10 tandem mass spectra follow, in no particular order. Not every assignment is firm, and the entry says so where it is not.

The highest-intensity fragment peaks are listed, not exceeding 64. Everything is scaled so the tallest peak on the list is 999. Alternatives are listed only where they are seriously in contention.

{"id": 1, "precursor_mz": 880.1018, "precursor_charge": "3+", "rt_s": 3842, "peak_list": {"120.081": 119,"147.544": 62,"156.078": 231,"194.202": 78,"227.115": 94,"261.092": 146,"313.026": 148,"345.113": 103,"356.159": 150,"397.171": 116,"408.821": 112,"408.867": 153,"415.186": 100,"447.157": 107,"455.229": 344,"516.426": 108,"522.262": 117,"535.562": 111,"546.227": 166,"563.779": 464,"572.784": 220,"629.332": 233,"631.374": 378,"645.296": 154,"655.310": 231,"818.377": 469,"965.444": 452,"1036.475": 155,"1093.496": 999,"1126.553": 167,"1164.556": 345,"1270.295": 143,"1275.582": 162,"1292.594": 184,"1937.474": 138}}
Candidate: MEGEVVLTTTTLAQAGAFYAEVEAH
Confidence in the match: 99%
Alternatives: none in contention
Molecular formula: C116H180N28O40S | Theoretical neutral mass: 2637.2632 Da | Precursor mass error: +7.7 ppm | Protein match: Cadherin-related family member 5 (CDHR5, Q9HBB8) | Protein positions: 411-435
Identified fragments: {"immonium F": 120.081, "y1": 156.078, "y2": 227.115, "b2": 261.092, "y3": 356.159, "internal EGEV": 415.186, "b4": 447.157, "y4": 455.229, "b5": 546.227, "b6": 645.296, "y6": 655.310, "y7": 818.377, "y8": 965.444, "y9": 1036.475, "y10": 1093.496, "y12-NH3": 1275.582, "y12": 1292.594}

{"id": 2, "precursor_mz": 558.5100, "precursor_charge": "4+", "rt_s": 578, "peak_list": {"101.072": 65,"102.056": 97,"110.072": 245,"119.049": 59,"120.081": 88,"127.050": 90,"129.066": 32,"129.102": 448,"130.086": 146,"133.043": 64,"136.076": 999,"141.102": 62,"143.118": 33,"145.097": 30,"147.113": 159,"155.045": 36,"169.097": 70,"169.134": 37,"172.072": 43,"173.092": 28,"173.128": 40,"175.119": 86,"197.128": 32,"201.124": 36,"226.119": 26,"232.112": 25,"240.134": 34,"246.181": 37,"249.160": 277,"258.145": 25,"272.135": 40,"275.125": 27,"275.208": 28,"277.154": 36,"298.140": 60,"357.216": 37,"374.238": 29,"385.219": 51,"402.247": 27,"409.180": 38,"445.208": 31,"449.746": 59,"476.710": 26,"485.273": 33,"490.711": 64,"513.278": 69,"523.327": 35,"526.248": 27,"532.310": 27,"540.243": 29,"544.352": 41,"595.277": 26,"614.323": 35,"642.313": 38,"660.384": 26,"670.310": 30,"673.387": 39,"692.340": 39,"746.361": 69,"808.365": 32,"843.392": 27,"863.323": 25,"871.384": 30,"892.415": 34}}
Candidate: YLGN[Deamidated]PAEFHDSSDHHTFKK
Confidence in the match: 80%
Alternatives: YLGNPAEFHDSSDHHTFKK selected as M+1, 5%
Deamidation and a 13C precursor both add about 1 Da.
Protein match: Reticulocalbin-1 (RCN1, Q15293) | Protein positions: 148-166
Identified fragments (best match): {"immonium E": 102.056, "immonium H": 110.072, "immonium F": 120.081, "y1-H2O": 129.102, "y1-NH3": 130.086, "immonium Y": 136.076, "internal PA-CO": 141.102, "y1": 147.113, "internal PA": 169.097, "a2": 249.160, "internal HH": 275.125, "y2": 275.208, "b2": 277.154, "internal PAE": 298.140, "internal PAEF": 445.208, "y4": 523.327, "y5": 660.384, "y14^2+": 843.392}

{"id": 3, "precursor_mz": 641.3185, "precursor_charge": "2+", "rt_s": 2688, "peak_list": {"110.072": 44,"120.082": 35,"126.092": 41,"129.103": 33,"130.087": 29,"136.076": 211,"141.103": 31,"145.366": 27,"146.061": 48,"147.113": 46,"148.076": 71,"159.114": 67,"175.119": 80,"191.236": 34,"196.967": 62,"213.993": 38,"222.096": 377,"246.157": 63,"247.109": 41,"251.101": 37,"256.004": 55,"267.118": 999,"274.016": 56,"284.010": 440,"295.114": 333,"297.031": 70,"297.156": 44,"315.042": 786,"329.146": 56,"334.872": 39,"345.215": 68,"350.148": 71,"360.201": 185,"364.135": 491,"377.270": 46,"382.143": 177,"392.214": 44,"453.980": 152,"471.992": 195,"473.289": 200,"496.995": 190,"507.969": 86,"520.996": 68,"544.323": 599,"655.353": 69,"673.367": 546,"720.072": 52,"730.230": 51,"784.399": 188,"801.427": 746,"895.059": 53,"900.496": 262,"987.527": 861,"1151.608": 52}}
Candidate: MYSVQEALNAR
Confidence in the match: 99%
Alternatives: none in contention
Molecular formula: C54H88N16O18S | Theoretical neutral mass: 1280.6183 Da | Precursor mass error: +3.2 ppm | Protein match: Cytosolic carboxypeptidase 1 (AGTPBP1, Q9UPW5) | Protein positions: 784-794
Identified fragments: {"immonium Y": 136.076, "y1": 175.119, "y2": 246.157, "a2": 267.118, "b2": 295.114, "internal QEA": 329.146, "y3": 360.201, "b3-H2O": 364.135, "b3": 382.143, "y7-H2O^2+": 392.214, "y4": 473.289, "y5": 544.323, "y6-H2O": 655.353, "y6": 673.367, "y7-NH3": 784.399, "y7": 801.427, "y8": 900.496, "y9": 987.527}

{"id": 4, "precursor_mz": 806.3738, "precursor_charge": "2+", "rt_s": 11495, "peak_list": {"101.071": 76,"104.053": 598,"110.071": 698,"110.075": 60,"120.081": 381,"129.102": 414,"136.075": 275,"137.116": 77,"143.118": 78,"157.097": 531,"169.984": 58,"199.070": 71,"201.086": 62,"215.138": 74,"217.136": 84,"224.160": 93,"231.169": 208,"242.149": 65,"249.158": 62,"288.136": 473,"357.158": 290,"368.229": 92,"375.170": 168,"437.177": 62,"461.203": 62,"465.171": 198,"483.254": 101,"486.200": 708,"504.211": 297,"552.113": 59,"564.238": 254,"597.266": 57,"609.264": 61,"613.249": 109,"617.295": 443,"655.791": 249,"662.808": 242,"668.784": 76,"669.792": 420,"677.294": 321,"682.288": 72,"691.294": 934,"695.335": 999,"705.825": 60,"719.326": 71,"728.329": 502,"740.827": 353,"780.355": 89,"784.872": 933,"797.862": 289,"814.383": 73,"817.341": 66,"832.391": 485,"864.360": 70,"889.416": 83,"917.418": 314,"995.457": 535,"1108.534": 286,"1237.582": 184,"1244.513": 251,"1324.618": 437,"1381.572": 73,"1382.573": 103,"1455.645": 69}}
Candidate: [Carbamyl]-LMSELYHPDDHVL
Confidence in the match: 99%
Alternatives: none in contention
Molecular formula: C71H106N18O23S | Theoretical neutral mass: 1610.7399 Da | Precursor mass error: -4.2 ppm | Protein match: Translation initiation factor eIF2B subunit beta (EIF2B2, P49770) | Protein positions: 339-351
Identified fragments: {"immonium M": 104.053, "immonium H": 110.071, "a1": 129.102, "immonium Y": 136.075, "b1": 157.097, "y2": 231.169, "b2": 288.136, "b3-H2O": 357.158, "y3": 368.229, "b3": 375.170, "internal MSEL": 461.203, "internal HPDD": 465.171, "y4": 483.254, "b4-H2O": 486.200, "b4": 504.211, "internal PDDHV": 564.238, "b5": 617.295, "y11^2+": 662.808, "b11-H2O^2+": 682.288, "b11^2+": 691.294, "y6": 695.335, "y12-H2O^2+": 719.326, "y12^2+": 728.329, "b12^2+": 740.827, "b6": 780.355, "p-NH3^2+": 797.862, "y7-H2O": 814.383, "y7": 832.391, "a7": 889.416, "b7": 917.418, "y8": 995.457, "y9": 1108.534, "y10": 1237.582, "b10": 1244.513, "y11": 1324.618, "b11": 1381.572, "b11 iso1": 1382.573, "y12": 1455.645}

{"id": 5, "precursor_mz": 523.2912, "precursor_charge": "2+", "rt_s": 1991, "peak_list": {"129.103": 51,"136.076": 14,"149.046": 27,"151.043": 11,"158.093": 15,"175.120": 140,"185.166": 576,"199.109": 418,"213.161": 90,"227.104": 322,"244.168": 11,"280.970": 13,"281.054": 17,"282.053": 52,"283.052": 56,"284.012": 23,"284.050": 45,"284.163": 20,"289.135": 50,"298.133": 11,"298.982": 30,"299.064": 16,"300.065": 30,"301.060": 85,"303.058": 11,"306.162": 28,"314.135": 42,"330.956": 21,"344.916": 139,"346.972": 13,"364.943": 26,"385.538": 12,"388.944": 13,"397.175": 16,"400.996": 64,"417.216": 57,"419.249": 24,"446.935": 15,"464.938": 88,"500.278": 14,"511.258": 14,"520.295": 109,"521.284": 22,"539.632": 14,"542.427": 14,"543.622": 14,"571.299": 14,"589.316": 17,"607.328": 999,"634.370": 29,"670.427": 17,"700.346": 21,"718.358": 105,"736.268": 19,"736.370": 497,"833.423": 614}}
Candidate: VIPESTIMR
Confidence in the match: 99%
Alternatives: none in contention
Molecular formula: C45H80N12O14S | Theoretical neutral mass: 1044.5638 Da | Precursor mass error: +3.9 ppm | Protein match: A-kinase anchor protein 9 (AKAP9, Q99996) | Protein positions: 77-85
Identified fragments: {"y1-NH3": 158.093, "y1": 175.120, "a2": 185.166, "internal PE-CO": 199.109, "b2": 213.161, "internal PE": 227.104, "y2-NH3": 289.135, "y2": 306.162, "internal PES": 314.135, "y7^2+": 417.216, "y3": 419.249, "y4": 520.295, "y5-H2O": 589.316, "y5": 607.328, "y6-H2O": 718.358, "y6": 736.370, "y7": 833.423}

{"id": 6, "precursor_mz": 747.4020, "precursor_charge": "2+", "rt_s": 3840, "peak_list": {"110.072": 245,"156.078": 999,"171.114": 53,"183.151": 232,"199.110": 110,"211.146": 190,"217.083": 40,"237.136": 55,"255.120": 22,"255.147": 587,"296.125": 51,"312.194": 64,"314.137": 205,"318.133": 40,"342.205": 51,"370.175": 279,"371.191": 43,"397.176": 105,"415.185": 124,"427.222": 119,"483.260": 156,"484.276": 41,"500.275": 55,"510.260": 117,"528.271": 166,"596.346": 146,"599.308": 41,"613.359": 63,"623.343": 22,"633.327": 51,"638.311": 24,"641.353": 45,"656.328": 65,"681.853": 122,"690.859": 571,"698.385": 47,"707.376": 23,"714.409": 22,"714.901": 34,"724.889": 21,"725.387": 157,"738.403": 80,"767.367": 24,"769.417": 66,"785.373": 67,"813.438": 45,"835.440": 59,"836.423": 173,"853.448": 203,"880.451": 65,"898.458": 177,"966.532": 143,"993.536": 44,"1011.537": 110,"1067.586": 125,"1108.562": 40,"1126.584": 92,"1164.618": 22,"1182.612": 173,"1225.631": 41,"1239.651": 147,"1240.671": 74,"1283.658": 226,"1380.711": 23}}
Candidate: LPTDTLQELLDVH
Confidence in the match: 99%
Alternatives: none in contention
Molecular formula: C66H108N16O23 | Theoretical neutral mass: 1492.7773 Da | Precursor mass error: +8.1 ppm | Protein match: Guanylate-binding protein 4 (GBP4, Q96PP9) | Protein positions: 359-371
Identified fragments: {"immonium H": 110.072, "y1": 156.078, "internal PT-CO": 171.114, "a2": 183.151, "internal PT": 199.110, "b2": 211.146, "internal TD": 217.083, "y2-H2O": 237.136, "y2": 255.147, "internal PTD-H2O": 296.125, "b3": 312.194, "internal PTD": 314.137, "internal TDT": 318.133, "internal LLD": 342.205, "y3": 370.175, "internal PTDT": 415.185, "b4": 427.222, "y4": 483.260, "a5": 500.275, "b5-H2O": 510.260, "b5": 528.271, "y5": 596.346, "a6": 613.359, "b6-H2O": 623.343, "y11-H2O^2+": 633.327, "b6": 641.353, "internal PTDTLQ": 656.328, "y12-H2O^2+": 681.853, "y12^2+": 690.859, "y6-H2O": 707.376, "y6": 725.387, "p-H2O^2+": 738.403, "b7": 769.417, "y7-H2O": 835.440, "y7-NH3": 836.423, "y7": 853.448, "b8-H2O": 880.451, "b8": 898.458, "y8": 966.532, "b9-H2O": 993.536, "b9": 1011.537, "y9": 1067.586, "y10": 1182.612, "b11": 1239.651, "y11": 1283.658, "y12": 1380.711}

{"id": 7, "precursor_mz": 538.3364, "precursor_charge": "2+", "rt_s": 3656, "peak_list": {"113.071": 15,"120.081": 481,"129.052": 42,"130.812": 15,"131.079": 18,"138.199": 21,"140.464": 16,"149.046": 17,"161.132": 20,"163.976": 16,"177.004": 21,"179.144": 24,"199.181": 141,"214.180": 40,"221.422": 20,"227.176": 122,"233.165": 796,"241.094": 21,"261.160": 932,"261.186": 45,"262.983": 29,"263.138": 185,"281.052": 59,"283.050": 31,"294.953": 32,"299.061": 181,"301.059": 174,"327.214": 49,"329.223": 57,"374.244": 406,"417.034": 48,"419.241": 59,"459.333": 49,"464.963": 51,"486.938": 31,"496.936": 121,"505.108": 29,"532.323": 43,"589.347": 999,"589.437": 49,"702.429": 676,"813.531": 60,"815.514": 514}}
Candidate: FLLLGLRPF
Confidence in the match: 99%
Alternatives: none in contention
Molecular formula: C55H86N12O10 | Theoretical neutral mass: 1074.6590 Da | Precursor mass error: -0.7 ppm | Protein match: Cerebral cavernous malformations 2 protein (CCM2, Q9BSQ5) | Protein positions: 348-356
Identified fragments: {"immonium F": 120.081, "internal LL-CO": 199.181, "internal LL": 227.176, "a2": 233.165, "b2": 261.160, "y2": 263.138, "internal GLR": 327.214, "b3": 374.244, "y3": 419.241, "y4": 532.323, "y5": 589.347, "y6": 702.429, "b7": 813.531, "y7": 815.514}

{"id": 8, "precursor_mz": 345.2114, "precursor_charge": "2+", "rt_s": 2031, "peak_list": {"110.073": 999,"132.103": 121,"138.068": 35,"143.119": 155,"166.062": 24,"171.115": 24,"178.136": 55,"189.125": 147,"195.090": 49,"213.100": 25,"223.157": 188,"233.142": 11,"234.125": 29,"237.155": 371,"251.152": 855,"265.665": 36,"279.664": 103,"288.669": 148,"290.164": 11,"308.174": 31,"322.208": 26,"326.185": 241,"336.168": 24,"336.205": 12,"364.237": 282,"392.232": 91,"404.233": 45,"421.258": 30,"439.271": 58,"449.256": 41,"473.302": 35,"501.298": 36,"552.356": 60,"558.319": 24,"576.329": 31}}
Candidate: HLLHGL
Confidence in the match: 95%
Alternatives: none in contention
Molecular formula: C32H52N10O7 | Theoretical neutral mass: 688.4020 Da | Precursor mass error: +9.0 ppm
Identified fragments: {"immonium H": 110.073, "y1": 132.103, "y2-H2O": 171.115, "y2": 189.125, "internal HG": 195.090, "a2": 223.157, "b2-H2O": 233.142, "b2": 251.152, "b5^2+": 279.664, "y3-H2O": 308.174, "y3": 326.185, "p-H2O^2+": 336.205, "b3": 364.237, "y4-H2O": 421.258, "y4": 439.271, "a4": 473.302, "b4": 501.298, "y5": 552.356, "b5": 558.319}

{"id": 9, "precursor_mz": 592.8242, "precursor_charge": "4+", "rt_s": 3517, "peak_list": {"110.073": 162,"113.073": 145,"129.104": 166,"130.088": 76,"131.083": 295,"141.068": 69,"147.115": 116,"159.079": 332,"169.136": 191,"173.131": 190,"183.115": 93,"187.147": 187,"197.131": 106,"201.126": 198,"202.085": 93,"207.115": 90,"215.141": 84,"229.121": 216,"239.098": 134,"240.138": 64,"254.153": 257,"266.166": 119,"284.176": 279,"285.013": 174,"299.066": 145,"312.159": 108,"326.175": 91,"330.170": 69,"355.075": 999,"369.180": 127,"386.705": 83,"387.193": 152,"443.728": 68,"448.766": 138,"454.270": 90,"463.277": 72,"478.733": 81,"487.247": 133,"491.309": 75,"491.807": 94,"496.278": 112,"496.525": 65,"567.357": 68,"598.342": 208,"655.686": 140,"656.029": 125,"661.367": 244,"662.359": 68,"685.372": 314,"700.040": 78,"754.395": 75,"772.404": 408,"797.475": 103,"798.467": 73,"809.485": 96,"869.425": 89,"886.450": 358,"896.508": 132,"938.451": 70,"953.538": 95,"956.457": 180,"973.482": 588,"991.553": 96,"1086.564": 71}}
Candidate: [Carbamyl]-RGRGITRLLESISNSSSNIHK
Confidence in the match: 90%
Alternatives: none in contention
Molecular formula: C97H170N36O33 | Theoretical neutral mass: 2367.2731 Da | Precursor mass error: -2.3 ppm | Protein match: Protein maelstrom homolog (MAEL, Q96JY0) | Protein positions: 389-409
Identified fragments: {"immonium H": 110.073, "y1-H2O": 129.104, "y1-NH3": 130.088, "y1": 147.115, "y2-H2O": 266.166, "y2": 284.176, "internal LES-H2O": 312.159, "internal LES": 330.170, "y7^2+": 386.705, "y8^2+": 443.728, "y9-NH3^2+": 478.733, "y9^2+": 487.247, "y5": 598.342, "y6": 685.372, "y7-H2O": 754.395, "y7": 772.404, "y8-NH3": 869.425, "y8": 886.450, "y9-NH3": 956.457, "y9": 973.482, "y10": 1086.564}

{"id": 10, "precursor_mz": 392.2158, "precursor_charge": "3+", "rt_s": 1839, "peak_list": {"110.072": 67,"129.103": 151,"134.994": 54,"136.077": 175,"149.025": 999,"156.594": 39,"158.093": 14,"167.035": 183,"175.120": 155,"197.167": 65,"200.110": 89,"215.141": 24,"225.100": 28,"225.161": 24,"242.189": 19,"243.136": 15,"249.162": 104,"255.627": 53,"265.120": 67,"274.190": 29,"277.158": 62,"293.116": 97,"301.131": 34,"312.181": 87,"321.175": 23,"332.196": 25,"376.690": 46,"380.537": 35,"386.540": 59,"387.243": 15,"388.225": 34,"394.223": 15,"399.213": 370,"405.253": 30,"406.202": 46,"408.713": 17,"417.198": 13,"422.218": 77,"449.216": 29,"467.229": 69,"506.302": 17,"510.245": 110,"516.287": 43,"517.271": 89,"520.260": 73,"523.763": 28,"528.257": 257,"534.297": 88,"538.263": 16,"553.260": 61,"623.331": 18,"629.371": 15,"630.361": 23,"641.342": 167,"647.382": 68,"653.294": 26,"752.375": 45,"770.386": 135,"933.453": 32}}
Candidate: KLYELESHR
Confidence in the match: 99%
Alternatives: none in contention
Molecular formula: C52H83N15O16 | Theoretical neutral mass: 1173.6142 Da | Precursor mass error: +9.6 ppm | Protein match: Intraflagellar transport protein 74 homolog (IFT74, Q96LB3) | Protein positions: 280-288
Identified fragments: {"immonium H": 110.072, "immonium Y": 136.077, "y2^2+": 156.594, "y1-NH3": 158.093, "y1": 175.120, "y3^2+": 200.110, "internal EL-CO": 215.141, "internal SH": 225.100, "b2-NH3": 225.161, "b2": 242.189, "internal EL": 243.136, "internal LY-CO": 249.162, "y4-H2O^2+": 255.627, "internal YE-CO": 265.120, "internal LY": 277.158, "internal YE": 293.116, "y2": 312.181, "y5^2+": 321.175, "y6-H2O^2+": 376.690, "p-NH3^3+": 386.540, "b3-H2O": 387.243, "b3-NH3": 388.225, "y3": 399.213, "b3": 405.253, "internal LYE": 406.202, "y7^2+": 467.229, "a4": 506.302, "y4-H2O": 510.245, "b4-H2O": 516.287, "b4-NH3": 517.271, "y4": 528.257, "b4": 534.297, "y5-H2O": 623.331, "b5-H2O": 629.371, "b5-NH3": 630.361, "y5": 641.342, "b5": 647.382, "y6-H2O": 752.375, "y6": 770.386, "y7": 933.453}

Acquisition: Species sampled: Homo sapiens. How were the ions fragmented? By HCD.